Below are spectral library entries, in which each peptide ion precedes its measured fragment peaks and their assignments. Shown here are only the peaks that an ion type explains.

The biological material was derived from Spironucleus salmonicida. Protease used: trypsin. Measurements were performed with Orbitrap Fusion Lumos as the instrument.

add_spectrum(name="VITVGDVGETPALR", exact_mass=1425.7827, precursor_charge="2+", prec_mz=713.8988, data={173.1276: (19, "TV-CO internal"), 175.1180: (4, "y1"), 185.1638: (27, "a2"), 201.1225: (11, "TV internal"), 213.1586: (22, "b2"), 215.1375: (3, "IT internal"), 258.1434: (3, "TVG internal"), 296.1952: (29, "b3-H2O"), 314.2054: (19, "b3"), 373.1697: (11, "TVGD internal"), 395.2635: (5, "b4-H2O"), 439.2647: (3, "y4-NH3"), 456.2897: (16, "y4"), 557.3372: (18, "y5"), 743.4006: (77, "y7"), 842.4675: (42, "y8"), 957.4943: (14, "y9"), 1014.5170: (100, "y10"), 1113.5841: (34, "y11"), 1214.6332: (40, "y12")})
Reliability: secure, 99%

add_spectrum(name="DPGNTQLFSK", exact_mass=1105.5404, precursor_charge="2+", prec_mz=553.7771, data={185.0913: (18, "a2"), 213.0863: (10, "b2"), 234.1439: (49, "y2"), 252.0968: (10, "b3-H2O"), 270.1067: (19, "b3"), 381.2113: (37, "y3"), 494.2942: (37, "y4"), 496.2611: (44, "y9(2+)"), 723.3984: (41, "y6"), 726.3356: (14, "b7"), 837.4412: (35, "y7"), 877.4416: (17, "y8-NH3"), 894.4624: (100, "y8")})
Reliability: secure, 99%

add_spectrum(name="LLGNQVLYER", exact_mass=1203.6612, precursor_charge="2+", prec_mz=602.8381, data={175.1187: (3, "y1"), 199.1798: (25, "a2"), 227.1749: (6, "b2"), 467.2229: (12, "y3"), 509.2712: (4, "b5-NH3"), 580.3063: (34, "y4"), 679.3738: (17, "y5"), 807.4329: (14, "y6"), 921.4753: (6, "y7"), 961.4683: (6, "y8-NH3"), 978.4973: (100, "y8"), 1091.5790: (14, "y9")})
Reliability: secure, 99%